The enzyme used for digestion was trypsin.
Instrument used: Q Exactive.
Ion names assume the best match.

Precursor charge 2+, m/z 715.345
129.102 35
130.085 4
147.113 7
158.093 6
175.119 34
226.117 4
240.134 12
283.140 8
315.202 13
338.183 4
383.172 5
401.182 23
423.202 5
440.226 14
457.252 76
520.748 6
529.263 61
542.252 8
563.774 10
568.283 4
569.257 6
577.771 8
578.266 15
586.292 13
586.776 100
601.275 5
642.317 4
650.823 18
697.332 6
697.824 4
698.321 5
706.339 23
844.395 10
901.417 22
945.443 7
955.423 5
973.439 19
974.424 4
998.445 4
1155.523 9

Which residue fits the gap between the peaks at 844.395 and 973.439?
The spacing comes out at 129.044. That corresponds to glutamate (E), residue mass 129.043.

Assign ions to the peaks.
158.093 = y1-NH3+, 175.119 = y1+, 240.134 = b2-H2O+, 283.140 = internal-PGQ, 440.226 = y4-NH3+, 457.252 = y4+, 520.748 = y8-NH3++, 568.283 = y5-H2O+, 577.771 = y9-H2O++, 578.266 = y9-NH3++, 586.292 = y5+, 586.776 = y9++, 601.275 = internal-RWEE, 650.823 = y10++, 698.321 = b5-NH3+, 706.339 = prec-H2O++, 844.395 = b6+, 901.417 = y7+, 945.443 = a7+, 955.423 = b7-H2O+, 973.439 = b7+, 1155.523 = y9-NH3+

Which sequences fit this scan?
1) EKN(deam)RWEEPGQR, 0.99

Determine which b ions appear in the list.
b6 and b7.

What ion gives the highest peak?
It is y9++ at m/z 586.776: the last 9 residues (NRWEEPGQR), charge 2+.